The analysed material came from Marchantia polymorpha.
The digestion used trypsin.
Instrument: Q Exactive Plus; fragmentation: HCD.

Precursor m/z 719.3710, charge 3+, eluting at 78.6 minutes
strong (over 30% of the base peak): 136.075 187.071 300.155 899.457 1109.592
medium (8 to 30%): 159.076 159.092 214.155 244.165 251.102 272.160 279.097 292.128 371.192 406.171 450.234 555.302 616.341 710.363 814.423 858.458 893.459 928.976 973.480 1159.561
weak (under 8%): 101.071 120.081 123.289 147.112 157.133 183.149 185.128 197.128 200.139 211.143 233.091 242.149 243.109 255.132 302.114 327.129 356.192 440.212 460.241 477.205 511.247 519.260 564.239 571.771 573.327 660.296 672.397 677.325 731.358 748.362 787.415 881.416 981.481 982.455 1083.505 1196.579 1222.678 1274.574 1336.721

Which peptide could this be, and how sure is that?
DALASAYQNIPLPADSERPK
Estimated probability: 99%

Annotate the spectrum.
m/z 1109.592: y10
m/z 300.155: b3
m/z 899.457: y8
m/z 187.071: b2
m/z 136.075: imm(Y)
m/z 450.234: y8 2+
m/z 159.076: a2
m/z 244.165: y2
m/z 893.459: y16 2+
m/z 292.128: int(YQ)
m/z 928.976: y17 2+
m/z 406.171: int(YQN)
m/z 371.192: b4
m/z 814.423: y14 2+
m/z 555.302: y10 2+
m/z 616.341: y5
m/z 272.160: a3
m/z 440.212: b5-H2O
m/z 183.149: int(IP-CO)
m/z 243.109: int(QN)
m/z 185.128: int(AL)
m/z 1336.721: y12
m/z 1222.678: y11
m/z 211.143: int(IP)
m/z 356.192: int(QNI)
m/z 157.133: int(AL-CO)
m/z 147.112: y1
m/z 477.205: int(AYQN)
m/z 511.247: b6-H2O
m/z 101.071: imm(Q)

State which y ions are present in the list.
y1, y2, y5, y8, y10, y11, y12, y14, y16 and y17.

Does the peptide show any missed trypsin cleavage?
No missed cleavages.

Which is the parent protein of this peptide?
NOT2/NOT3/NOT5 C-terminal domain-containing protein (AXG93_1299s1050, A0A176WQA9), residues 800 to 819 (not unique: other genes encoding it, 1).